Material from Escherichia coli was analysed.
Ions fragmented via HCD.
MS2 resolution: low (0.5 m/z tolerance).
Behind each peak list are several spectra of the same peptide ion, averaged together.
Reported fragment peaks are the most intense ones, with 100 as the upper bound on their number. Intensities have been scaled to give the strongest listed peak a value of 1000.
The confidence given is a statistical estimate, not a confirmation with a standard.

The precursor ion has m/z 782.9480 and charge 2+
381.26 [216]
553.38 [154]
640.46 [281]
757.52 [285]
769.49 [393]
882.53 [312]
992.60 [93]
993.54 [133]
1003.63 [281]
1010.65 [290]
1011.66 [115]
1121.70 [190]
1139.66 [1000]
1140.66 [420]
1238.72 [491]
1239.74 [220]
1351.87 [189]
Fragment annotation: 553.38 -> y5, 640.46 -> y6, 769.49 -> y7, 882.53 -> y8, 992.60 -> y9-H2O, 993.54 -> y9-NH3, 1010.65 -> y9, 1011.66 -> y9 isotope, 1121.70 -> y10-H2O, 1139.66 -> y10, 1140.66 -> y10 isotope, 1238.72 -> y11, 1239.74 -> y11 isotope, 1351.87 -> y12
Peptide: VNLVEQLESL[Label:13C(6)]SVTK
Estimated confidence: very high, 99%
PTMs: a heavy SILAC label on L10
Molecular formula: C62[13C]6H119N17O24
Monoisotopic mass: 1563.8815 Da
Intensity explained: 85%
Protein: Phosphatidylserine decarboxylase proenzyme (psd, P0A8K1)
Position in protein: 265-278
Species: Escherichia coli
Residues whose order the peaks leave open: V1-N2, L10-K14